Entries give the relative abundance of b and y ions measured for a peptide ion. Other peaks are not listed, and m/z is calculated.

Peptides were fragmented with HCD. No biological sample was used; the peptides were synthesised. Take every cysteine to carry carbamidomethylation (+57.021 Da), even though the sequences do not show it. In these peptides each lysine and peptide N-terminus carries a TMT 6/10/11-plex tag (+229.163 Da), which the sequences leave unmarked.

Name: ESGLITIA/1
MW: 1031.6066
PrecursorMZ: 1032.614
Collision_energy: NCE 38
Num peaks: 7
359.2128 31 b1
446.2448 18 b2
503.2663 67 b3
616.3503 100 b4
729.4344 40 b5
830.4821 23 b6
943.5662 2 b7

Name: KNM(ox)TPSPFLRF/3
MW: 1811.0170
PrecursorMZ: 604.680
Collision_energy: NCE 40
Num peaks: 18
166.0863 8 y1
294.2177 16 b1 2+
322.1874 6 y2
340.2000 5 y5 2+
351.2392 30 b2 2+
424.7569 6 b3 2+
432.2423 3 y7 2+
435.2714 8 y3
475.2807 14 b4 2+
567.3231 28 b6 2+
582.3398 5 y4
587.4281 5 b1
679.3926 28 y5
689.3837 12 b8 2+
745.9257 3 b9 2+
766.4246 11 y6
863.4774 100 y7
964.5251 11 y8

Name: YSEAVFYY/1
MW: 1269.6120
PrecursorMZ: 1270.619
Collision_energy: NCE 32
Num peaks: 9
345.1445 2 y2
393.2336 16 b1
480.2656 11 b2
609.3082 55 b3
662.3184 2 y5
680.3453 100 b4
779.4137 81 b5
926.4821 46 b6
1089.5454 11 b7

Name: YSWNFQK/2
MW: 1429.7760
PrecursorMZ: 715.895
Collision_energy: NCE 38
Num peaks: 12
376.2757 100 y1
393.2336 100 b1
480.2656 85 b2
504.3343 59 y2
651.4027 59 y3
666.3448 34 b3
765.4457 47 y4
780.3878 67 b4
927.4562 26 b5
951.5250 26 y5
1038.5570 41 y6
1055.5148 18 b6

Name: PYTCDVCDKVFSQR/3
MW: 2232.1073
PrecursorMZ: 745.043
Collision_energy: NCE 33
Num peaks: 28
175.1190 31 y1
303.1775 4 y2
390.2096 8 y3
490.2863 12 b2
497.3058 86 y6 2+
537.2780 10 y4
554.8193 5 y7 2+
591.3340 7 b3
634.8346 9 y8 2+
636.3464 7 y5
684.3688 100 y9 2+
741.8823 2 y10 2+
751.3646 4 b4
799.3914 19 b9 2+
821.8976 6 y11 2+
848.9256 16 b10 2+
866.3916 49 b5
872.4214 11 y12 2+
922.4598 13 b11 2+
953.9531 8 y13 2+
965.4600 7 b6
965.9758 5 b12 2+
993.6043 6 y6
1030.0051 22 b13 2+
1125.4906 2 b7
1240.5176 15 b8
1268.6619 3 y8
1367.7303 2 y9

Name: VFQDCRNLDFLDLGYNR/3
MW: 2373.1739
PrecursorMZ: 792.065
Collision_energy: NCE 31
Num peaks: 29
175.1190 7 y1
289.1619 1 y2
329.2386 9 b1
476.3070 2 b2
509.2467 4 y4
518.2658 5 b6 2+
575.2872 3 b7 2+
604.3656 4 b3
622.3307 47 y5
631.8293 2 b8 2+
689.3428 45 b9 2+
719.3926 71 b4
737.3577 6 y6
748.3862 1 y12 2+
762.8770 4 b10 2+
819.4190 5 b11 2+
828.4016 100 y13 2+
850.4418 4 y7
876.9325 54 b12 2+
879.4232 2 b5
933.4745 3 b13 2+
961.9852 8 b14 2+
997.5101 29 y8
1023.4785 9 y16 2+
1043.5168 2 b15 2+
1100.5383 6 b16 2+
1112.5371 7 y9
1225.6212 3 y10
1339.6641 4 y11

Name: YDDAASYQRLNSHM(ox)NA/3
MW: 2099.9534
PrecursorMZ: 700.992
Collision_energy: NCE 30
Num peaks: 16
204.0979 6 y2
351.1333 26 y3
488.1922 6 y4
508.2605 9 b2
623.2874 26 b3
625.2908 3 y10 2+
650.3120 100 b9 2+
694.3245 9 b4
706.8540 12 b10 2+
739.8439 6 y13 2+
763.8755 32 b11 2+
765.3616 12 b5
807.3915 76 b12 2+
852.3937 9 b6
875.9210 71 b13 2+
949.4387 3 b14 2+